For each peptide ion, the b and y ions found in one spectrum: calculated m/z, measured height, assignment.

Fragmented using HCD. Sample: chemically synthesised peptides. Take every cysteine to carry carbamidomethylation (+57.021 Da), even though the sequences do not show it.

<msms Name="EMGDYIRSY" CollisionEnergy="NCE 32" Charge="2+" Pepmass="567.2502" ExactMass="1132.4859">
<mz>873.4101 701.3617 538.2984 425.2143 816.3887 182.0812 269.1132 261.0904 351.1845 1004.4506 865.3873</mz>
<ab>100.0 70.0 61.0 56.0 17.0 11.0 8.0 5.0 4.0 4.0 1.0</ab>
<ion>"y7" "y5" "y4" "y3" "y6" "y1" "y2" "b2" "y5++" "y8" "b7"</ion>
</msms>

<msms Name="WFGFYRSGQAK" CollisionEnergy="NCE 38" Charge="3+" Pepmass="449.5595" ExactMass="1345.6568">
<mz>147.1128 218.1499 507.2618 1013.5163 809.4265 405.2169 580.7960 490.2620 478.7511 956.4948 944.4413 646.3631 403.2299 501.2350 323.6852 346.2085 334.1550</mz>
<ab>100.0 51.0 43.0 30.0 27.0 22.0 20.0 15.0 14.0 14.0 12.0 11.0 7.0 5.0 3.0 3.0 2.0</ab>
<ion>"y1" "y2" "y9++" "y9" "y7" "y7++" "y10++" "y5" "y8++" "y8" "b7" "y6" "y4" "b8++" "y6++" "y3" "b2"</ion>
</msms>

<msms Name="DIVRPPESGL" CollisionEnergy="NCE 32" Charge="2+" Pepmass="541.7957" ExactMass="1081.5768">
<mz>854.4730 599.3035 484.2878 807.4359 755.4046 951.4894 229.1183 189.1234 132.1019 894.4680 276.1554 502.2508 328.1867</mz>
<ab>100.0 56.0 48.0 33.0 32.0 28.0 25.0 23.0 22.0 17.0 10.0 4.0 3.0</ab>
<ion>"y8" "y6" "b4" "b7" "y7" "b9" "b2" "y2" "y1" "b8" "y3" "y5" "b3"</ion>
</msms>

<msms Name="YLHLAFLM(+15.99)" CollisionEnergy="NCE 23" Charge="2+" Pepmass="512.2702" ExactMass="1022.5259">
<mz>166.0532 858.4872 745.4032 279.1373 598.3348 426.2057 414.2136 527.2977 610.3269 747.3858 277.1547 429.7473 497.2428 860.4698</mz>
<ab>100.0 82.0 45.0 34.0 19.0 10.0 8.0 6.0 4.0 4.0 3.0 3.0 3.0 1.0</ab>
<ion>"y1" "b7" "b6" "y2" "b5" "y3" "b3" "b4" "y5" "y6" "b2" "b7++" "y4" "y7"</ion>
</msms>

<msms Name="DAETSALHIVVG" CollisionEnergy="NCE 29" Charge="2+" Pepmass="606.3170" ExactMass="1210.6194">
<mz>175.1077 1037.5262 187.0713 938.4578 316.1139 825.3737 896.5200 795.4723 469.7325 417.1616 413.1905 519.2667 1025.5626 524.3191 708.4403 637.4032 688.3148 274.1761 575.2308 568.8010 504.1936 513.2849</mz>
<ab>100.0 94.0 79.0 61.0 41.0 33.0 32.0 23.0 21.0 16.0 13.0 12.0 10.0 9.0 7.0 5.0 5.0 4.0 4.0 3.0 2.0 2.0</ab>
<ion>"y2" "b10" "b2" "b9" "b3" "b8" "y9" "y8" "b9++" "b4" "b8++" "b10++" "y10" "y5" "y7" "y6" "b7" "y3" "b6" "b11++" "b5" "y10++"</ion>
</msms>

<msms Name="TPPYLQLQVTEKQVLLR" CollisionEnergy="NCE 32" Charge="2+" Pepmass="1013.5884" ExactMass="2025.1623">
<mz>963.0646 1213.7263 986.5993 914.5382 1085.6677 1326.8103 199.1077 1454.8689 572.3079 813.4505 700.3665 756.5090 459.2238 175.1190 1828.0691 296.1605 628.4141 784.4802 885.5516 941.5091 1567.9530 401.2871 1040.5775 500.3555 288.2030 727.9381 1731.0164</mz>
<ab>100.0 49.0 47.2 41.5 35.8 35.8 32.1 32.1 28.3 20.8 18.9 18.9 17.0 13.2 13.2 11.3 11.3 11.3 11.3 11.3 11.3 9.4 9.4 7.6 5.7 3.8 3.8</ab>
<ion>"y16++" "y10" "y8" "y15++" "y9" "y11" "b2" "y12" "b5" "b7" "b6" "y6" "b4" "y1" "y15" "b3" "y5" "y13++" "y7" "b8" "y13" "y3" "b9" "y4" "y2" "y12++" "y14"</ion>
</msms>

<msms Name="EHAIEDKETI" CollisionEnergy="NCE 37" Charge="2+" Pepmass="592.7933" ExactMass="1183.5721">
<mz>267.1088 338.1459 233.1496 132.1019 451.2299 695.2995 580.2725 734.3567 490.2871 528.2720 918.4778 412.2009 605.3141 823.3945</mz>
<ab>100.0 63.0 25.0 15.0 11.0 9.0 7.0 7.0 6.0 5.0 5.0 3.0 3.0 3.0</ab>
<ion>"b2" "b3" "y2" "y1" "b4" "b6" "b5" "y6" "y4" "y9++" "y8" "b7++" "y5" "b7"</ion>
</msms>

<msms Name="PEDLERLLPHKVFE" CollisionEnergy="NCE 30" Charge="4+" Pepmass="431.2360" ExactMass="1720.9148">
<mz>148.0604 427.2243 443.5822 476.6050 378.7056 483.7664 756.4039 370.6823 522.2922 295.1288 525.6278 342.1296 532.2928 227.1026 600.8222 659.3511 966.5255 542.2946 869.4880 499.2804 664.8697 400.8839 460.9381 853.4414 690.9036 748.4170 435.2476 634.3615 714.4039 330.1792 455.2137 569.8402 380.2292 394.1973 584.2562</mz>
<ab>100.0 69.1 67.6 52.9 47.1 44.1 39.7 32.3 30.9 26.5 26.5 25.0 23.5 22.1 20.6 19.1 17.7 16.2 16.2 14.7 10.3 8.8 8.8 8.8 7.4 5.9 4.4 4.4 4.4 2.9 2.9 2.9 1.5 1.5 1.5</ab>
<ion>"y1" "b7++" "b11+++" "b12+++" "y6++" "b8++" "y6" "b6++" "y4" "y2" "b13+++" "b3" "b9++" "b2" "b10++" "y5" "b8" "y13+++" "y7" "y12+++" "b11++" "b10+++" "y11+++" "b7" "y11++" "y12++" "y7++" "y10++" "b12++" "y5++" "b4" "y9++" "y9+++" "y3" "b5"</ion>
</msms>

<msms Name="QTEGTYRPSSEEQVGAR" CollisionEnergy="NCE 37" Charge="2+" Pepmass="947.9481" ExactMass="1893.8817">
<mz>1059.5065 175.1190 768.8737 530.3045 659.3471 1365.5917 303.1775 836.3897 962.4537 402.2459 875.4218 230.1135 359.1561 608.3074 689.8391 788.3897 1236.5491 1720.7773 833.3950 1493.6503 1649.7401 246.1561 683.2995</mz>
<ab>100.0 42.0 42.0 20.0 15.0 12.0 11.0 10.0 10.0 8.0 8.0 7.0 7.0 6.0 6.0 6.0 6.0 6.0 5.0 5.0 5.0 4.0 4.0</ab>
<ion>"y10" "y1" "y14++" "y5" "y6" "b12" "y3" "b7" "y9" "y4" "y8" "b2" "b3" "y11++" "y12++" "y7" "b11" "b16" "y15++" "b13" "b15" "y2" "b12++"</ion>
</msms>